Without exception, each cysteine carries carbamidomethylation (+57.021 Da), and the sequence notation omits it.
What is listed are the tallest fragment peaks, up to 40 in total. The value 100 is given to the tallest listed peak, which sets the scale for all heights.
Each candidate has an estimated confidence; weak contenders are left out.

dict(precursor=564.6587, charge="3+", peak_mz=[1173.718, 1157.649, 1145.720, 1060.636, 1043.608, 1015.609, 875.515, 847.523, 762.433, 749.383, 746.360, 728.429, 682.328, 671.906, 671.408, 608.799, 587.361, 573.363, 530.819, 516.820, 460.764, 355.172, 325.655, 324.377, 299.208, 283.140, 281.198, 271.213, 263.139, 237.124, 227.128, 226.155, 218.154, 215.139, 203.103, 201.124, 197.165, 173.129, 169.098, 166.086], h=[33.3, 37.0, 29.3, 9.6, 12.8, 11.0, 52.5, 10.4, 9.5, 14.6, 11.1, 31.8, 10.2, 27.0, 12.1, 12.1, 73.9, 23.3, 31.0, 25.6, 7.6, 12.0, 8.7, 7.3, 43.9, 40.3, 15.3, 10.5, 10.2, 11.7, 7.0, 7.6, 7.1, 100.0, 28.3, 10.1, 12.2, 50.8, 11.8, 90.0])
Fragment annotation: 166.086 is y1+ +F | 237.124 is y2+ +A | 299.208 is b3+ +KGI | 1060.636 is b9+ | 530.819 is b9++ | 1173.718 is b10+ +L | 587.361 is b10++ | 671.408 is b12++ +PA | 728.429 is b13++ +N | 169.098 is b2-NH3+ | 281.198 is b3-H2O+ | 1043.608 is b9-NH3+ | 271.213 is a3+ | 1145.720 is a10+ | 283.140 is int. PAN | 762.433 is int. PVYRFV
Candidate sequences:
- KGIPVYRFVLPANAF: 90%
PTMs: none | Formula: C83H126N20O18 | Monoisotopic mass: 1690.9559 Da | Mass error: -1.0 ppm | Explained intensity: 48% | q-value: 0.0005 | Protein match: Platelet glycoprotein 4 (Cd36, Q08857) | Protein positions: 286-300 | Species: Mus musculus | Order taken from the database: K1-I3, P4-V9, P11-A12

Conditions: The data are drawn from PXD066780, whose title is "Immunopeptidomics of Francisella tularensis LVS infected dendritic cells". Sample preparation did not include digestion with a protease. Tandem mass spectra were obtained on Q Exactive.